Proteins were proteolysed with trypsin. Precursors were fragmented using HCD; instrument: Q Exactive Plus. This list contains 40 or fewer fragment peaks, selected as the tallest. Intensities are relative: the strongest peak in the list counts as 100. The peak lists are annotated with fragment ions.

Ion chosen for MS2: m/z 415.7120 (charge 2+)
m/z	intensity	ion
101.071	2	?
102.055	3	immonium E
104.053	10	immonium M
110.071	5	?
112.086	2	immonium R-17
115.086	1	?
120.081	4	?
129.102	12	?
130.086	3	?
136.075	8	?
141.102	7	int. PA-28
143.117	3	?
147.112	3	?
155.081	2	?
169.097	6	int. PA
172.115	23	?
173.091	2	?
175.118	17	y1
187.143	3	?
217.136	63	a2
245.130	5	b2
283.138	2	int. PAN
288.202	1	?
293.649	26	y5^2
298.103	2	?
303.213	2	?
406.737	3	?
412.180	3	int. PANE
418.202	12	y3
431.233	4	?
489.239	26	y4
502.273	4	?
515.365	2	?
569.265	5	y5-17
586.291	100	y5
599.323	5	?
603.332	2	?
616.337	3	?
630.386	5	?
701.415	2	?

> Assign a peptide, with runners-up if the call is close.
MIPANER (very strong)

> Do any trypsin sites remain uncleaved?
No missed cleavages.

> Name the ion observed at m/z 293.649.
The ion y5^2 gives the peak at m/z 293.649; it corresponds to the last 5 residues (PANER), charge 2+.

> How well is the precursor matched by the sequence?
The expected m/z is 415.7131, making the error -2.6 ppm.

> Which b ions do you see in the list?
b2.